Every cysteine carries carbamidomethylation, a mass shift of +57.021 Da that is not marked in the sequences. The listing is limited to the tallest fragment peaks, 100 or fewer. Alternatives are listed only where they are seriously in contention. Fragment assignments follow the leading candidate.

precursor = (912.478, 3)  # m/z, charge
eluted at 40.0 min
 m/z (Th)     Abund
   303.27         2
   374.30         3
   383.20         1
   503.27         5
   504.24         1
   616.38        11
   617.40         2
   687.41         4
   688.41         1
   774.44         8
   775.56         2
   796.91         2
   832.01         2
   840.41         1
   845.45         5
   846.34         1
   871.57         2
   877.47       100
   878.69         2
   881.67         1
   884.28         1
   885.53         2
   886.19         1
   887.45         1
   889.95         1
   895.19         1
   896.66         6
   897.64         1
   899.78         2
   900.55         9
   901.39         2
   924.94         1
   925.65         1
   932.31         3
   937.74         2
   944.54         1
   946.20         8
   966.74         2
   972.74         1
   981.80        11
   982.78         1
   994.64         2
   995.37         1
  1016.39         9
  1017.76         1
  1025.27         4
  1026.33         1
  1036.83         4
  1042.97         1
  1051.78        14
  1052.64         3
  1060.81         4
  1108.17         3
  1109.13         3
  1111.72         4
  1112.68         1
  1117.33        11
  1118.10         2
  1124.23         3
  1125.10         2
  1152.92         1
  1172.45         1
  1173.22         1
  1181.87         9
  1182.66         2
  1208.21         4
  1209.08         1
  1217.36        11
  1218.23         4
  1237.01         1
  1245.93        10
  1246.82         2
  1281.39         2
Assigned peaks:
303.27  y3
374.30  y4
503.27  y5
504.24  y5 isotope
616.38  y6
617.40  y6 isotope
687.41  y7
688.41  y7 isotope
774.44  y8
775.56  y8 isotope
845.45  y9
846.34  y9 isotope
896.66  b18^2
946.20  b19^2
981.80  b20^2
1025.27  b21^2
1051.78  b22-H2O^2
1060.81  b22^2
1108.17  b23-H2O^2
1111.72  y23^2
1117.33  b23^2
1181.87  b24^2
1208.21  b25-H2O^2
1217.36  b25^2
1245.93  b26^2
1281.39  b27^2
Interpretation: IADTLGLTALVEAHDAAEVASALEAGAR
Chance of being right: 0.99
Matched intensity: 43%
Species: Eubacterium limosum
Neutral mass: 2734.412 Da
Residues whose order the peaks leave open: I1-L5, G6-E18

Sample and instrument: The sample was obtained from Eubacterium limosum. Sample conditions: strain: ATCC 8486; material: cells; medium: defined medium with 50 mM proline betaine; treatment: growth substrate proline betaine. Proteins were proteolysed with trypsin. Acquisition was done on Orbitrap Fusion. Fragment tolerance: 0.5 m/z.